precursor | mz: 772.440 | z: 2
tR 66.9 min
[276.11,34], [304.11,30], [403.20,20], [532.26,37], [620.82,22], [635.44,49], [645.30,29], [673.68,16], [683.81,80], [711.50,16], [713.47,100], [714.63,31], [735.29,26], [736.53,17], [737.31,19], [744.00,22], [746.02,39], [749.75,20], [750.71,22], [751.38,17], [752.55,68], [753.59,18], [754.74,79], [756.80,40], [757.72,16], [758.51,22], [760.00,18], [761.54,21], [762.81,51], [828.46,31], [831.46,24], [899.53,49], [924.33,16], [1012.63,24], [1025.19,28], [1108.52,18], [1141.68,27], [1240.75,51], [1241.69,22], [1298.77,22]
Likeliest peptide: (+57.02)-FVVELADPKLEVK, probability 70%
Interpreted peaks:
- a2, 276.11
- b2, 304.11
- b3, 403.20
- b4, 532.26
- y11(2+), 620.82
- b5, 645.30
- y6, 713.47
- y6 iso1, 714.63
- y7, 828.46
- b7, 831.46
- y8, 899.53
- y9, 1012.63
- y10, 1141.68
- y11, 1240.75
- y11 iso1, 1241.69
- b11, 1298.77

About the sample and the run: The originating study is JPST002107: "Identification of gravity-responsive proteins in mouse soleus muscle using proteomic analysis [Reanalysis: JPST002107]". The sample derives from Mus musculus. Protease for the digest: trypsin. The data come from LTQ Orbitrap Elite. Expect fragment mass errors of up to 0.5 m/z.